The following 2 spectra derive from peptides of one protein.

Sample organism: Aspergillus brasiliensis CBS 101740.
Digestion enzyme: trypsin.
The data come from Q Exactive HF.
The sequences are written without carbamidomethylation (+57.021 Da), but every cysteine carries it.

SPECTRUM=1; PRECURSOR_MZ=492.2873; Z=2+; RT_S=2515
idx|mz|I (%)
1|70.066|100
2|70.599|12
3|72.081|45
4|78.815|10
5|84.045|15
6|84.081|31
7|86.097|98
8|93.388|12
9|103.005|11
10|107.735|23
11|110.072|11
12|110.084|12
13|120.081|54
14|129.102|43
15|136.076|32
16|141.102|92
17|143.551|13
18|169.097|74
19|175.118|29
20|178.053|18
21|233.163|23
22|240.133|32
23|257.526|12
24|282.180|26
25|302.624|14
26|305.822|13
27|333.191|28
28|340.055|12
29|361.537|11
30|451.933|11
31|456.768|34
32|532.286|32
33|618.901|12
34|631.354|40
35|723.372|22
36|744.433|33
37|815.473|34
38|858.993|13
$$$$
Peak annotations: y2 +WK = 333.19, y4 +AQ = 532.29, y5 +V = 631.35, y6 +L = 744.43, y7 +A = 815.47, y8(2+) +P = 456.77, b2 +AP = 169.10, b3 +A = 240.13, y1-H2O = 129.10, a2 = 141.10, PAL internal = 282.18, immonium P = 70.07, immonium V = 72.08, immonium Q-NH3 = 84.05, immonium K-NH3 = 84.08, immonium L/I = 86.10
ID: APALVAQWK - 99%

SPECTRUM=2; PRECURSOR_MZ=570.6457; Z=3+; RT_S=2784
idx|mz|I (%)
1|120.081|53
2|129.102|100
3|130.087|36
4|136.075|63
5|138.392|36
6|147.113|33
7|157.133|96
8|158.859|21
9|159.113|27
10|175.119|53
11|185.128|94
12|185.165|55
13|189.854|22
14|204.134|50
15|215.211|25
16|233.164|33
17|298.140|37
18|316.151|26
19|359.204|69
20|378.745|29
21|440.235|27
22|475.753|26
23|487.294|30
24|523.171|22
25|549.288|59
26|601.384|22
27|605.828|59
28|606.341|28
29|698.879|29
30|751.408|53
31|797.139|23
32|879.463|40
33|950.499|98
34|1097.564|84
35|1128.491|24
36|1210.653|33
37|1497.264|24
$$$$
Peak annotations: y1 +R = 175.12, y3 +PS = 359.20, y4 +K = 487.29, y6 +TY = 751.41, y7 +Q = 879.46, y7(2+) = 440.24, y8 +A = 950.50, y8(2+) = 475.75, y9 +F = 1097.56, y9(2+) = 549.29, y10 +L = 1210.65, y10(2+) = 605.83, y12(2+) +SV = 698.88, b2 +LA = 185.13, a2 = 157.13, ESV-H2O internal = 298.14, ESV internal = 316.15, immonium F = 120.08, immonium Y = 136.08
ID: LAESVLFAQTYKPSR - 99%

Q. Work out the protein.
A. Coatomer subunit beta' (ASPBRDRAFT_51863, A0A1L9UWZ5).

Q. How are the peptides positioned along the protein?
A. LAESVLFAQTYKPSR (751-765), APALVAQWK (766-774).

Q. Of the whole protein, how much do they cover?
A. The protein has 872 residues and they cover 24 of them (3%).